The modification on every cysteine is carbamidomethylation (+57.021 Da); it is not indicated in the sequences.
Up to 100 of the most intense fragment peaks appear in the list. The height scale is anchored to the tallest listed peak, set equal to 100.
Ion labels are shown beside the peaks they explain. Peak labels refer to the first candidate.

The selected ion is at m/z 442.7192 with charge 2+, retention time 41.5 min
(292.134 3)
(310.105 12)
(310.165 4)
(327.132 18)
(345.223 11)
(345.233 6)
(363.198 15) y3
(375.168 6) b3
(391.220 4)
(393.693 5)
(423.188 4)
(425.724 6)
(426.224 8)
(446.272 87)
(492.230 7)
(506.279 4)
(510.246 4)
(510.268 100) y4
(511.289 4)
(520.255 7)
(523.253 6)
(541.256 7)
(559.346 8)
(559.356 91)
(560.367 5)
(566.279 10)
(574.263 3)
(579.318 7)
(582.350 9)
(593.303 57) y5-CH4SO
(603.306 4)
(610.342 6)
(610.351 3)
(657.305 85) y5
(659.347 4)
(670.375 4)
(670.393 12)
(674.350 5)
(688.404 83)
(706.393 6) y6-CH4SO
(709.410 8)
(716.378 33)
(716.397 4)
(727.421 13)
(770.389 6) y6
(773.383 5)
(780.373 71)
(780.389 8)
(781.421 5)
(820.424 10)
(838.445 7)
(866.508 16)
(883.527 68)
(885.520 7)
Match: NLM[+15.9949]FSTR
Conf.: high, 95%
Mods: oxidation on M3
Monoisotopic mass: 883.4222 Da
Precursor mass error: +1.9 ppm
Bonds covered: 4 of 6
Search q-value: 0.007
Neutral mass: 883.424 Da
Order taken from the database: S5-R7

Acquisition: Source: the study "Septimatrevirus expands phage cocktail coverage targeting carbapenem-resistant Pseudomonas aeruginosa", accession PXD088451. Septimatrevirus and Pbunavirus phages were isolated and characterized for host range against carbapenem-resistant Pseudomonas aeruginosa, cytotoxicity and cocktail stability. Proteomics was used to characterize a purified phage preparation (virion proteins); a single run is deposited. Proteolysis was carried out with trypsin. Instrument = timsTOF HT.